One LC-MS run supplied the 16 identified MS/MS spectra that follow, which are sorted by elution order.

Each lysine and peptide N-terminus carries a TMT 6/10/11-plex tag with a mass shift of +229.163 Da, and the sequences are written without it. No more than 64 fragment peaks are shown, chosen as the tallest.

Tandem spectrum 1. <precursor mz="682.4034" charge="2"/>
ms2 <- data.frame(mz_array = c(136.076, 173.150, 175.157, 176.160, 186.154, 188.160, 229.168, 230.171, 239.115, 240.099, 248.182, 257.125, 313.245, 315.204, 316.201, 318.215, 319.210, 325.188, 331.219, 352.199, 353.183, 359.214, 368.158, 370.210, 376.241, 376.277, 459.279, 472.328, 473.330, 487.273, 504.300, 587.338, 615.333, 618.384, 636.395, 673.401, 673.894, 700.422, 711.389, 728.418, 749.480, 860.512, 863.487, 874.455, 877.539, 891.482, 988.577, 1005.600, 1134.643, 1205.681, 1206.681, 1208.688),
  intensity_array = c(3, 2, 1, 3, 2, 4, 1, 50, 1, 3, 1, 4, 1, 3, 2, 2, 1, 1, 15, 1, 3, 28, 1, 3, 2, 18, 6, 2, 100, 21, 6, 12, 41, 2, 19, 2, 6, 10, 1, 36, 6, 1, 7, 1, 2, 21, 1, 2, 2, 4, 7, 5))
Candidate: EQQLYPK [0.99]
Marked peaks:
136.076  imm Y
230.171  intact tag
257.125  internal QQ
331.219  a1
359.214  b1
370.210  internal QQL
376.277  y1
459.279  a2
473.330  y2
487.273  b2
587.338  a3
615.333  b3
618.384  y3-H2O
636.395  y3
673.401  precursor-H2O++
673.894  precursor-NH3++
700.422  a4
711.389  b4-NH3
728.418  b4
749.480  y4
860.512  y5-NH3
863.487  a5
874.455  b5-NH3
877.539  y5
891.482  b5
988.577  y6-NH3
1005.600  y6

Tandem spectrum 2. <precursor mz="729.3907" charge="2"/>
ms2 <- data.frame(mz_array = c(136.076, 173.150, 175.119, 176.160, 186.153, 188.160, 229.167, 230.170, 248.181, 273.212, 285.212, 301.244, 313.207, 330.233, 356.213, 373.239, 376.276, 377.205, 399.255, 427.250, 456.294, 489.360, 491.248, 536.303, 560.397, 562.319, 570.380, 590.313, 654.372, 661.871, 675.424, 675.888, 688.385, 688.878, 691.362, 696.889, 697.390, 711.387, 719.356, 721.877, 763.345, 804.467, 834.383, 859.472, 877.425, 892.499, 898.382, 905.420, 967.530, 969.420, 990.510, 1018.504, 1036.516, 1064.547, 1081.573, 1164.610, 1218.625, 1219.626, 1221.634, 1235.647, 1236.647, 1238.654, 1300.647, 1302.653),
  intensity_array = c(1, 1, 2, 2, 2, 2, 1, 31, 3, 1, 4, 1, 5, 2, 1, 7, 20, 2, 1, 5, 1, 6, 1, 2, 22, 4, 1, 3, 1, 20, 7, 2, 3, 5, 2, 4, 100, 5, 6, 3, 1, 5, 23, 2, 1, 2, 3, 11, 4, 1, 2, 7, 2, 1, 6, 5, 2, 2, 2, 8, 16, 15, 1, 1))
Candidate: M(+15.99)NYEDAIK [0.99]
Marked peaks:
136.076  imm Y
230.170  intact tag
376.276  y1
377.205  b1
427.250  b2-CH4SO
489.360  y2
491.248  b2
560.397  y3
590.313  b3-CH4SO
675.424  y4
697.390  precursor-CH4SO++
719.356  b4-CH4SO
804.467  y5
834.383  b5-CH4SO
898.382  b5
905.420  b6-CH4SO
967.530  y6
969.420  b6
1018.504  b7-CH4SO
1064.547  y7-NH3
1081.573  y7

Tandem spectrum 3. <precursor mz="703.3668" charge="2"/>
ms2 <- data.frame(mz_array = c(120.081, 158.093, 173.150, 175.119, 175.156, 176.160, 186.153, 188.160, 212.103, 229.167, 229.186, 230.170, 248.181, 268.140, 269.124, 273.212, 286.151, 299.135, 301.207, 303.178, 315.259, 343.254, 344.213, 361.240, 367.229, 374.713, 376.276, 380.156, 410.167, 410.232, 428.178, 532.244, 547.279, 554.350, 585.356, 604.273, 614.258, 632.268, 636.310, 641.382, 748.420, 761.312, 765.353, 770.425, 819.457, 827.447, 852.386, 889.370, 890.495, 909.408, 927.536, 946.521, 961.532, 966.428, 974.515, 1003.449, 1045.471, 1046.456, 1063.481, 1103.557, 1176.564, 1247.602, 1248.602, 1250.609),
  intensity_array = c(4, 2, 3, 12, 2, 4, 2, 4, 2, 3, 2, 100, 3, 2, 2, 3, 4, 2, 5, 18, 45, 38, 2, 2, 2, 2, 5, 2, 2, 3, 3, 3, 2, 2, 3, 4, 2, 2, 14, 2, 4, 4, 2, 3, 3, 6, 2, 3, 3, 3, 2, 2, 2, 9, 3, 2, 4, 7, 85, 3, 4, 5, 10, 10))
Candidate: IPGGSEGFEQR [0.99]
Marked peaks:
120.081  imm F
158.093  y1-NH3
175.119  y1
212.103  internal PGG
230.170  intact tag
286.151  y2-NH3
299.135  internal PGGS
303.178  y2
315.259  a1
343.254  b1
428.178  internal PGGSE
532.244  y10++
554.350  b4
636.310  y5
641.382  b5
765.353  y6
770.425  b6
827.447  b7
852.386  y7
909.408  y8
946.521  a8
966.428  y9
974.515  b8
1045.471  y10-H2O
1046.456  y10-NH3
1063.481  y10
1103.557  b9

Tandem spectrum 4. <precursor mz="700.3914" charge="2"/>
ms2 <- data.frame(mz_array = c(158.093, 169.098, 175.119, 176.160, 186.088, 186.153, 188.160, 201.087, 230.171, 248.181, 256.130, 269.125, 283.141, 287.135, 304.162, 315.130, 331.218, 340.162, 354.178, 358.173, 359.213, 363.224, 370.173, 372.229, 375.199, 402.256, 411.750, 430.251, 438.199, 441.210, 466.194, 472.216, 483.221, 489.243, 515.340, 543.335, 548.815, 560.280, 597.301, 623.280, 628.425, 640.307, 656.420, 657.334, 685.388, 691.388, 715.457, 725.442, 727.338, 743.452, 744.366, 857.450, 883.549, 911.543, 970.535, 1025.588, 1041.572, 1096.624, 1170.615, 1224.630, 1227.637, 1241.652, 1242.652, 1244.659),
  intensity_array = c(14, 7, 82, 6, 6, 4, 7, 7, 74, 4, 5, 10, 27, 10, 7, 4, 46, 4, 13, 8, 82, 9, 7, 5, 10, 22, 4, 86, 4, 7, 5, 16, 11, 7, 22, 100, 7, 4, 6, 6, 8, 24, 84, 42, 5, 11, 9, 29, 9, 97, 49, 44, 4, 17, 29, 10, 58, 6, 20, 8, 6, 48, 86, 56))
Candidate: EALLSPANAER [0.99]
Marked peaks:
158.093  y1-NH3
169.098  internal PA
175.119  y1
186.088  internal AN
201.087  internal AE
230.171  intact tag
256.130  internal SPA
283.141  internal PAN
287.135  y2-NH3
304.162  y2
315.130  internal NAE
331.218  a1
354.178  internal PANA
358.173  y3-NH3
359.213  b1
370.173  internal SPAN
375.199  y3
402.256  a2
430.251  b2
472.216  y4-NH3
483.221  internal PANAE
489.243  y4
515.340  a3
543.335  b3
560.280  y5
628.425  a4
640.307  y6-NH3
656.420  b4
657.334  y6
691.388  precursor-H2O++
715.457  a5
725.442  b5-H2O
727.338  y7-NH3
743.452  b5
744.366  y7
857.450  y8
883.549  a7
911.543  b7
970.535  y9
1025.588  b8
1041.572  y10
1096.624  b9

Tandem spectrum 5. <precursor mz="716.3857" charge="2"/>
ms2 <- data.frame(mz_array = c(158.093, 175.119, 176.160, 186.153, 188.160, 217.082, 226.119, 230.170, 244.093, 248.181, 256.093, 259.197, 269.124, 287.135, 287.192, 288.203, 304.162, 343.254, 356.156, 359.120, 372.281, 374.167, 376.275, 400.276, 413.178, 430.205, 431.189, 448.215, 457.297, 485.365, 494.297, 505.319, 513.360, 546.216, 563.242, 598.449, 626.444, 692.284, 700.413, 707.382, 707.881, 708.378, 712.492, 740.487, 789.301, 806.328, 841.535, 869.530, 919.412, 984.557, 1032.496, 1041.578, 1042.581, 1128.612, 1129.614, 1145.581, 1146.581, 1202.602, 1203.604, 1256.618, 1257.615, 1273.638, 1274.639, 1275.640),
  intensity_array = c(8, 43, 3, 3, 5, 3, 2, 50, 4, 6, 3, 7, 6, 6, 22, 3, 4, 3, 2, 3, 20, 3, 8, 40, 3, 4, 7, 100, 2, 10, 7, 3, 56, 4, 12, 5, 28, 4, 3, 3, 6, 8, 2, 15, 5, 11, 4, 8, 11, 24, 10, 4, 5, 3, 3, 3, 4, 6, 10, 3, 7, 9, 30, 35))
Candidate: GLLINEDGSER [0.99]
Marked peaks:
158.093  y1-NH3
175.119  y1
217.082  internal SE
230.170  intact tag
244.093  internal NE
259.197  a1
287.135  y2-NH3
287.192  b1
304.162  y2
359.120  internal NED
372.281  a2
374.167  y3-NH3
400.276  b2
430.205  y4-H2O
431.189  y4-NH3
448.215  y4
485.365  a3
513.360  b3
546.216  y5-NH3
563.242  y5
598.449  a4
626.444  b4
692.284  y6
707.382  precursor-H2O++
712.492  a5
740.487  b5
789.301  y7-NH3
806.328  y7
841.535  a6
869.530  b6
919.412  y8
984.557  b7
1032.496  y9
1041.578  b8
1042.581  b8 iso1
1128.612  b9
1129.614  b9 iso1
1145.581  y10
1146.581  y10 iso1

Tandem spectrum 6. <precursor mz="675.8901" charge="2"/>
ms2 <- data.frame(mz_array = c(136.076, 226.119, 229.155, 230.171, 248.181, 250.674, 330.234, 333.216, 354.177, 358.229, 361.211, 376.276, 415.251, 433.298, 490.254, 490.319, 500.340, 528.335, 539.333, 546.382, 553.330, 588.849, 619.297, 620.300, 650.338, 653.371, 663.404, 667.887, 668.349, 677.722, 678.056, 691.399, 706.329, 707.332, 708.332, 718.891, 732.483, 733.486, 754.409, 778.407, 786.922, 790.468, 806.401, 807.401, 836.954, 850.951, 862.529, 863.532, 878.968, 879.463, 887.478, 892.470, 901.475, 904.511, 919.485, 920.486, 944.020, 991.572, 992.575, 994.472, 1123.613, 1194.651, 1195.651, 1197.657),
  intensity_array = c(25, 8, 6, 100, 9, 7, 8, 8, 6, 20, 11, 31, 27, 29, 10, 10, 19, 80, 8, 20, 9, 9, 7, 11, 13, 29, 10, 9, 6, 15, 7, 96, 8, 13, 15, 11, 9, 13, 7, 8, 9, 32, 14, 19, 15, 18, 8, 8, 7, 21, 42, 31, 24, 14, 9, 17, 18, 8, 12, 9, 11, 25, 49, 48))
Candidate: MEESVLGK [0.90]
Marked peaks:
230.171  intact tag
333.216  a1
358.229  y5-NH3++
361.211  b1
376.276  y1
433.298  y2
490.254  b2
546.382  y3
619.297  b3
706.329  b4
732.483  y5

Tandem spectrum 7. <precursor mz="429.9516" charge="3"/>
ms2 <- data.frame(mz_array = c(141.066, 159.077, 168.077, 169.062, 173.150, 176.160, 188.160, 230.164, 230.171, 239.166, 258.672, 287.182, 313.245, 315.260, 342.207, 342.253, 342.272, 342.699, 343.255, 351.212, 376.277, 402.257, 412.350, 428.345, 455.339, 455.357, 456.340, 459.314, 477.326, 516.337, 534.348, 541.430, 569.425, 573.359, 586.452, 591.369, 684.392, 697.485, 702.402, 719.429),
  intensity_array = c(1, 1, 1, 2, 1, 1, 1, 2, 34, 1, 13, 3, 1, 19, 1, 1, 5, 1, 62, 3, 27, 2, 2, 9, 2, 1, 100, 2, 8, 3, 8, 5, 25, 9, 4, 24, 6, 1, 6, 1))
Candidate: ILIQGGTK [0.99]
Marked peaks:
141.066  internal GT-H2O
159.077  internal GT
230.164  y2-H2O++
230.171  intact tag
239.166  y2++
258.672  y3-H2O++
287.182  y4-H2O++
315.260  a1
343.255  b1
351.212  y5-H2O++
376.277  y1
428.345  a2
456.340  b2
459.314  y2-H2O
477.326  y2
516.337  y3-H2O
534.348  y3
541.430  a3
569.425  b3
573.359  y4-H2O
591.369  y4
697.485  b4
702.402  y5-NH3
719.429  y5

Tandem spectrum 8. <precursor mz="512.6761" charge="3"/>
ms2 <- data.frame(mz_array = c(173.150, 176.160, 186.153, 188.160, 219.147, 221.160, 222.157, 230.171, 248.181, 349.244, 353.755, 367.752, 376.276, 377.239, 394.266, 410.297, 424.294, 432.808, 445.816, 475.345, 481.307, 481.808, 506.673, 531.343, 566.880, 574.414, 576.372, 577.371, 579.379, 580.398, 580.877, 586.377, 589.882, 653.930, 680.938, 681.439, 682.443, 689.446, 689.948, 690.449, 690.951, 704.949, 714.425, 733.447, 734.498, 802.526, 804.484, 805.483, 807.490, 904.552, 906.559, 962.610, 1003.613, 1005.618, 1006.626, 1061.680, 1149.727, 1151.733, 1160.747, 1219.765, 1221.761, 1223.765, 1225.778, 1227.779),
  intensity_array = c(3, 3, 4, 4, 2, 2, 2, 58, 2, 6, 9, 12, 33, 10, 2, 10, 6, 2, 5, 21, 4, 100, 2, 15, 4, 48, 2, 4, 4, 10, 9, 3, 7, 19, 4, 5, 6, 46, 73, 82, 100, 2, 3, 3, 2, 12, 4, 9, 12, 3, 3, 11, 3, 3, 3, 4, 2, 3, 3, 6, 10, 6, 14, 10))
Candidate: FKIDVVK [0.99]
Marked peaks:
230.171  intact tag
349.244  a1
367.752  b2++
376.276  y1
377.239  b1
424.294  b3++
475.345  y2
481.808  b4++
506.673  precursor-H2O+++
531.343  b5++
574.414  y3
580.398  y6++
580.877  b6++
586.377  internal KID
689.446  y4
734.498  b2
802.526  y5
962.610  b4
1061.680  b5
1160.747  b6

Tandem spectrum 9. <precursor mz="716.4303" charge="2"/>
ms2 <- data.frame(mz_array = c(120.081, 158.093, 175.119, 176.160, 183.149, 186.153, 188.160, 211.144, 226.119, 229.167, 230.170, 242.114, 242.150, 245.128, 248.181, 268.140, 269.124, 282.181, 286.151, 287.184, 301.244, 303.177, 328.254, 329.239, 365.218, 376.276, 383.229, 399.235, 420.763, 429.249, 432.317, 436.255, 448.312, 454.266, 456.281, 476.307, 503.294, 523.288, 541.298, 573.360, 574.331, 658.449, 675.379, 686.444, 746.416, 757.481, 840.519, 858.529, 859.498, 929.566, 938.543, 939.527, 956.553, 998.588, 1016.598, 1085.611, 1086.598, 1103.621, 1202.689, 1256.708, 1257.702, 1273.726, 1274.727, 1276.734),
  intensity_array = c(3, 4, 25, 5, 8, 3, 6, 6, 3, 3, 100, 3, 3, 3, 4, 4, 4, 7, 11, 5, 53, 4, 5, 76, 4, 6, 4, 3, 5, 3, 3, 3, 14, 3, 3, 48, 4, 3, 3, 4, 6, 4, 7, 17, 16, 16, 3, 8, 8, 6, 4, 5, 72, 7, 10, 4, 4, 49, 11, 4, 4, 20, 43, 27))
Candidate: VFPIATASLQR [0.99]
Marked peaks:
120.081  imm F
158.093  y1-NH3
175.119  y1
183.149  internal PI-CO
211.144  internal PI
230.170  intact tag
242.150  internal LQ
245.128  internal FP
282.181  internal PIA
286.151  y2-NH3
301.244  a1
303.177  y2
329.239  b1
383.229  internal PIAT
399.235  y3-NH3
429.249  internal FPIA
448.312  a2
454.266  internal PIATA
476.307  b2
503.294  y4
541.298  internal PIATAS
573.360  b3
574.331  y5
658.449  a4
675.379  y6
686.444  b4
746.416  y7
757.481  b5
840.519  b6-H2O
858.529  b6
859.498  y8
929.566  b7
938.543  y9-H2O
939.527  y9-NH3
956.553  y9
998.588  b8-H2O
1016.598  b8
1085.611  y10-H2O
1086.598  y10-NH3
1103.621  y10

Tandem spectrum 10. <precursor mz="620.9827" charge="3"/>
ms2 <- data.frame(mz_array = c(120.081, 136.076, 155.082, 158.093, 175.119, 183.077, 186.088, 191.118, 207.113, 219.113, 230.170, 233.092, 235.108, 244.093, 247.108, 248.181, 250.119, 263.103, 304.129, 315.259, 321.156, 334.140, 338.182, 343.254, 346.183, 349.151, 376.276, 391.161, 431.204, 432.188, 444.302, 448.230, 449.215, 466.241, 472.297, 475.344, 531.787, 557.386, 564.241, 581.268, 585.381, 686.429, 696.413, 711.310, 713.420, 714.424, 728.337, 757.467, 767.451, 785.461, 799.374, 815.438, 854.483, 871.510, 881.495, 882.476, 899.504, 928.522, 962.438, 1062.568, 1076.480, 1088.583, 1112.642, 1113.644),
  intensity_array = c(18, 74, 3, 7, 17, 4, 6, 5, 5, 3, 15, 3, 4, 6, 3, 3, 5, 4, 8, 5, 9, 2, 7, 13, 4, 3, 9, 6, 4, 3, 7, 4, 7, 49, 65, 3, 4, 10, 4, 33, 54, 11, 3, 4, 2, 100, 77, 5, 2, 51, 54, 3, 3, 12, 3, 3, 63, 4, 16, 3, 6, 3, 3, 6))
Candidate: LEIEANYAFDQYR [0.99]
Marked peaks:
120.081  imm F
136.076  imm Y
158.093  y1-NH3
175.119  y1
186.088  internal AN
191.118  internal AF-CO
207.113  internal YA-CO
219.113  internal AF
230.170  intact tag
235.108  internal YA
244.093  internal DQ
263.103  internal FD
315.259  a1
321.156  y2-NH3
334.140  internal AFD
338.182  y2
343.254  b1
349.151  internal ANY
391.161  internal FDQ
444.302  a2
448.230  y3-H2O
449.215  y3-NH3
466.241  y3
472.297  b2
557.386  a3
564.241  y4-NH3
581.268  y4
585.381  b3
686.429  a4
696.413  b4-H2O
711.310  y5-NH3
714.424  b4
728.337  y5
757.467  a5
767.451  b5-H2O
785.461  b5
799.374  y6
871.510  a6
881.495  b6-H2O
882.476  b6-NH3
899.504  b6
962.438  y7
1062.568  b7
1076.480  y8

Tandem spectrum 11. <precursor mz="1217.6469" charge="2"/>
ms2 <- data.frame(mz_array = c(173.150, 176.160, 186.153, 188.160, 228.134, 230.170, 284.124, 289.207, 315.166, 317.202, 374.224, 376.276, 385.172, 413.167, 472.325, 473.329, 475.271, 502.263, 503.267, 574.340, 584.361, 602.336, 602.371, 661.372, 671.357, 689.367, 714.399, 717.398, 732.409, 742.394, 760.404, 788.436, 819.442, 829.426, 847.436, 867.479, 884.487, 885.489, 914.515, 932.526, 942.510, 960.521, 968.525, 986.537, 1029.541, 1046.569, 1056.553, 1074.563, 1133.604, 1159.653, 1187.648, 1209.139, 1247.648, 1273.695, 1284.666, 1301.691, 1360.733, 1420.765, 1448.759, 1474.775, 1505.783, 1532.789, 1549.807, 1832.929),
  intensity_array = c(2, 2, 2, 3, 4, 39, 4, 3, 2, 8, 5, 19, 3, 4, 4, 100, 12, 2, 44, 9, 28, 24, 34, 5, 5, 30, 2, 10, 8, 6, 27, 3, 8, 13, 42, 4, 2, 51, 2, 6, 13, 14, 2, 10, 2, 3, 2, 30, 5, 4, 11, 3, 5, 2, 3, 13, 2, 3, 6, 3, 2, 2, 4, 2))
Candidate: SGEVSASINLNFTPADEPK [0.99]
Marked peaks:
228.134  internal IN
230.170  intact tag
284.124  internal PAD
289.207  a1
315.166  internal SIN
317.202  b1
374.224  b2
376.276  y1
385.172  internal TPAD
413.167  internal PADE
473.329  y2
475.271  a3
503.267  b3
574.340  a4
584.361  y3-H2O
602.336  b4
602.371  y3
661.372  a5
671.357  b5-H2O
689.367  b5
717.398  y4
732.409  a6
742.394  b6-H2O
760.404  b6
788.436  y5
819.442  a7
829.426  b7-H2O
847.436  b7
867.479  y6-H2O
885.489  y6
932.526  a8
942.510  b8-H2O
960.521  b8
968.525  y7-H2O
986.537  y7
1046.569  a9
1056.553  b9-H2O
1074.563  b9
1133.604  y8
1159.653  a10
1187.648  b10
1209.139  precursor-NH3++
1247.648  y9
1273.695  a11
1284.666  b11-NH3
1301.691  b11
1360.733  y10
1420.765  a12
1448.759  b12
1474.775  y11
1532.789  b13-NH3
1549.807  b13
1832.929  b16

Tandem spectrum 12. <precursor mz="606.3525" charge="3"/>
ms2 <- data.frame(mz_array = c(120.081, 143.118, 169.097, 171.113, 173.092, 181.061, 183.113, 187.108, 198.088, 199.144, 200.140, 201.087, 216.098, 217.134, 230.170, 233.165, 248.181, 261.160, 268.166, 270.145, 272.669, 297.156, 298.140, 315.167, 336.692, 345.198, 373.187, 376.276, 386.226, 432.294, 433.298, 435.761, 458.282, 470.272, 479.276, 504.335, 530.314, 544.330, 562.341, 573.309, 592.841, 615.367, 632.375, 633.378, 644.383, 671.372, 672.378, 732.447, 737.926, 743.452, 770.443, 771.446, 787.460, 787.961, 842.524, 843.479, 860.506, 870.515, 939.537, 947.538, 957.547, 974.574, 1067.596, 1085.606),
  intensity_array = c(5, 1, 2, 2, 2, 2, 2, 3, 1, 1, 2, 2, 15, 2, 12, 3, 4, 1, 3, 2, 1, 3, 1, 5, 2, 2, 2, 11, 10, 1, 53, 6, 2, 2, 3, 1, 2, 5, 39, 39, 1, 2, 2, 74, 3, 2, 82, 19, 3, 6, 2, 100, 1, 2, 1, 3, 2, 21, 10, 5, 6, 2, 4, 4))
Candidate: DLDVVVSQVAEGK [0.99]
Marked peaks:
143.118  internal VA-CO
169.097  internal VS-H2O
171.113  internal VA
173.092  internal AE-CO
187.108  internal VS
198.088  internal SQ-H2O
199.144  internal VV
201.087  internal AE
216.098  internal SQ
230.170  intact tag
272.669  y3-H2O++
297.156  internal VSQ-H2O
315.167  internal VSQ
345.198  b1
376.276  y1
433.298  y2
458.282  b2
544.330  y3-H2O
562.341  y3
573.309  b3
615.367  y4-H2O
633.378  y4
644.383  a4
672.378  b4
732.447  y5
743.452  a5
771.446  b5
842.524  a6
843.479  y6-NH3
860.506  y6
870.515  b6
939.537  b7-H2O
947.538  y7
957.547  b7
1067.596  b8-H2O
1085.606  b8

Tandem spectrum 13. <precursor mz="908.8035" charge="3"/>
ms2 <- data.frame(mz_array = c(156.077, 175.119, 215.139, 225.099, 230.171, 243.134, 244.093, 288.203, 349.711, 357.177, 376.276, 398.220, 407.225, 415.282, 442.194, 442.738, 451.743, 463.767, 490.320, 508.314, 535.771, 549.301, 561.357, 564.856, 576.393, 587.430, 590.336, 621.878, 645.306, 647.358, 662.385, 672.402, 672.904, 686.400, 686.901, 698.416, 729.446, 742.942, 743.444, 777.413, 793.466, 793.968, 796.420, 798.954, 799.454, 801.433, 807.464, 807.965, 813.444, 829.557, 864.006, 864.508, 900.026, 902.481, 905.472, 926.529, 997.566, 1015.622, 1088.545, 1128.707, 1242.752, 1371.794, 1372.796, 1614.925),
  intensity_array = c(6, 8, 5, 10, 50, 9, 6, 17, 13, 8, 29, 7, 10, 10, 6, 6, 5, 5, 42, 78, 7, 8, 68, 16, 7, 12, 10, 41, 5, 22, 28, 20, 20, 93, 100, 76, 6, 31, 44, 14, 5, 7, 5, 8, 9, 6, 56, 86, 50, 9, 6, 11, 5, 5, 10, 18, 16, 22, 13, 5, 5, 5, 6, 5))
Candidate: ATSTGPGTADVNIEYIQDLSSLSR [0.90]
Marked peaks:
175.119  y1
230.171  intact tag
549.301  y5
590.336  b4
647.358  b5
662.385  y6
777.413  y7
801.433  b7
902.481  b8
905.472  y8
1088.545  b10

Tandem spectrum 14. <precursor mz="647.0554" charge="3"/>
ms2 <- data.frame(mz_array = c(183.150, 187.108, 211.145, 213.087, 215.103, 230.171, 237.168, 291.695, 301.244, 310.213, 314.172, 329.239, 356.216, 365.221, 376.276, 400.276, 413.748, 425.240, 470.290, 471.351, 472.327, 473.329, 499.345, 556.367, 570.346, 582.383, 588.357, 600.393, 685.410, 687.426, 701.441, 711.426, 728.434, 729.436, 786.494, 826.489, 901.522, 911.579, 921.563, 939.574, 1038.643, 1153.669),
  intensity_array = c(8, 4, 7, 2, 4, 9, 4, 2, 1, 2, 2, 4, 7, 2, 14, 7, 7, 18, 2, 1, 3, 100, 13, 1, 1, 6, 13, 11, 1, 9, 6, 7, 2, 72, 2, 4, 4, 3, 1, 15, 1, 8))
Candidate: VAVTEPLVDVVDPK [0.99]
Marked peaks:
183.150  internal PL-CO
187.108  internal VD-CO
211.145  internal PL
213.087  internal DP
215.103  internal VD
230.171  intact tag
237.168  y2++
301.244  a1
310.213  internal PLV
314.172  internal VDV
329.239  b1
376.276  y1
400.276  b2
425.240  internal PLVD
471.351  a3
473.329  y2
499.345  b3
570.346  y3-H2O
582.383  b4-H2O
588.357  y3
600.393  b4
687.426  y4
701.441  a5
711.426  b5-H2O
729.436  b5
786.494  y5
826.489  b6
901.522  y6
911.579  a7
921.563  b7-H2O
939.574  b7
1038.643  b8
1153.669  b9

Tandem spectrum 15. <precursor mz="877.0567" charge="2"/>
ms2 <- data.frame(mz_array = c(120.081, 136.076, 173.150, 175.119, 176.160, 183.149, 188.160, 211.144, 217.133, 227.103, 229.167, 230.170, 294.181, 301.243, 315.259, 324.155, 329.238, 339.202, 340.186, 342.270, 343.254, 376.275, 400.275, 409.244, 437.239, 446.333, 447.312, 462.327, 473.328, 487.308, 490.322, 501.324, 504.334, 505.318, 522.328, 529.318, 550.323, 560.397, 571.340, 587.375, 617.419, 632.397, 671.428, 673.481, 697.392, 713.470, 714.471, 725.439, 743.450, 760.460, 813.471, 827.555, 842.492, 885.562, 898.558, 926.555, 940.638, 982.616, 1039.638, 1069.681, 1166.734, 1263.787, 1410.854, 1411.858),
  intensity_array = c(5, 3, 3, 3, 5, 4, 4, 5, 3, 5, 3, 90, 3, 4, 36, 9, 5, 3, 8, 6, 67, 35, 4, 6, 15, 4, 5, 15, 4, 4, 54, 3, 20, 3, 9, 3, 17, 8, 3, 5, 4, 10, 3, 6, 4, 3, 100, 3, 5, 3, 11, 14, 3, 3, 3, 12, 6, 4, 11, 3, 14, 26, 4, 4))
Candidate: IFPPELLPIQK [0.99]
Marked peaks:
120.081  imm F
183.149  internal LP-CO
211.144  internal LP
227.103  internal PE
230.170  intact tag
315.259  a1
324.155  internal PPE
339.202  internal PIQ
340.186  internal PEL
343.254  b1
376.275  y1
437.239  internal PPEL
462.327  a2
487.308  y2-NH3
490.322  b2
504.334  y2
550.323  internal PPELL
587.375  b3
617.419  y3
632.397  y9++
714.471  y4
813.471  b5
827.555  y5
898.558  a6
926.555  b6
940.638  y6
1039.638  b7
1069.681  y7
1166.734  y8
1263.787  y9
1410.854  y10
1411.858  y10 iso1

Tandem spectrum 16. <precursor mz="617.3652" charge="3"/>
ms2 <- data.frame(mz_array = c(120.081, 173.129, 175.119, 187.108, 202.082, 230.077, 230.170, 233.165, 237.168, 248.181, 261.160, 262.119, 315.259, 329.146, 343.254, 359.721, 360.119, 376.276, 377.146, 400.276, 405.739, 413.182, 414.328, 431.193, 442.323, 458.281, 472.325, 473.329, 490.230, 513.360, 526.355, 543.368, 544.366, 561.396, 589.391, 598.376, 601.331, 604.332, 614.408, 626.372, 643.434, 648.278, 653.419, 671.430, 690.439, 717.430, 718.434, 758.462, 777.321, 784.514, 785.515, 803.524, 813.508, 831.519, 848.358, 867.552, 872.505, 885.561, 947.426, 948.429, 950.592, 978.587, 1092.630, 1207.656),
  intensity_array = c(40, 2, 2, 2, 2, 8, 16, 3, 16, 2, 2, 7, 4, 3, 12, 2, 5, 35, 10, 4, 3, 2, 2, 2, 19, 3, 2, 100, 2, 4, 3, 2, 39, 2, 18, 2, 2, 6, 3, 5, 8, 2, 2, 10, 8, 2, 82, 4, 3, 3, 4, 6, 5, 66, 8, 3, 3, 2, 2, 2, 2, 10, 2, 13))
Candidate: IVFELFNDVAPK [0.99]
Marked peaks:
120.081  imm F
202.082  internal ND-CO
230.077  internal ND
230.170  intact tag
233.165  internal LF-CO
237.168  y2++
261.160  internal LF
262.119  internal FN
315.259  a1
329.146  internal NDV
343.254  b1
376.276  y1
377.146  internal FND
414.328  a2
442.323  b2
473.329  y2
490.230  internal LFND
526.355  y3-H2O
544.366  y3
561.396  a3
589.391  b3
643.434  y4
690.439  a4
718.434  b4
758.462  y5
803.524  a5
813.508  b5-H2O
831.519  b5
872.505  y6
950.592  a6
978.587  b6
1092.630  b7
1207.656  b8

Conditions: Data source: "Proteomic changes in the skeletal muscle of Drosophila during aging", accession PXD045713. Sample organism: Drosophila melanogaster. Recorded for this sample: run type: fraction series; strain: w1118; material: thorax (skeletal muscle), male; mixed conditions: age 1 week and 8 weeks; fraction: 15. Digested with trypsin. The mass spectrometer used was Orbitrap Fusion, with HCD as the fragmentation method.